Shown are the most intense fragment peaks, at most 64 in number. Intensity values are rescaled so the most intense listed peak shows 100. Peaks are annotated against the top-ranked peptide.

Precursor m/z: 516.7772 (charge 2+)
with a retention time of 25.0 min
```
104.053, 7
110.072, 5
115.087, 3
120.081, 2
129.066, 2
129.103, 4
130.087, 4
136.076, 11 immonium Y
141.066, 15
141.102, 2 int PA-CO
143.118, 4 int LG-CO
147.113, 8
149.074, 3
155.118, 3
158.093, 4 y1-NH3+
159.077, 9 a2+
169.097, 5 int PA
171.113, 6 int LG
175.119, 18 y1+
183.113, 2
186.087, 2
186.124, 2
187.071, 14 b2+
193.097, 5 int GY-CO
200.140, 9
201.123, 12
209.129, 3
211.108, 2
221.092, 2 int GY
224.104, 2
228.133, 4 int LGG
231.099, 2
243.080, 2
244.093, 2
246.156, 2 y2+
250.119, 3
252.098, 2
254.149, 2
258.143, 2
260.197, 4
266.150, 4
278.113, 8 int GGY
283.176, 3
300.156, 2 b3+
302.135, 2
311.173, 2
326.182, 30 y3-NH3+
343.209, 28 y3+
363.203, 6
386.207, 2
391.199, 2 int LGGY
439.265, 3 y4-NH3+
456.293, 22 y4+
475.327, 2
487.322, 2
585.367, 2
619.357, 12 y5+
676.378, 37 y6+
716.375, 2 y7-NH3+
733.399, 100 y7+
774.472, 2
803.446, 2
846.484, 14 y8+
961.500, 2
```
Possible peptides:
#1 ADLGGYLPAR, probability 99%
Modifications: none
Elemental formula: C46H73N13O14
Precursor error: -0.1 ppm
Explained intensity: 72%
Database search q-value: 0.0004
Measured neutral mass: 1031.540 Da
Stretches of unproven order: A1-D2

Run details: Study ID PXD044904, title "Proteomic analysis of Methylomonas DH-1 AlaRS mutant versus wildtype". Organism of origin: Methylomonas sp. Sample details: strain: DH-1; material: cells; medium: nitrate mineral salts medium with 20% methane. Enzyme: trypsin. Tandem mass spectra were obtained on Q Exactive Plus by means of HCD fragmentation.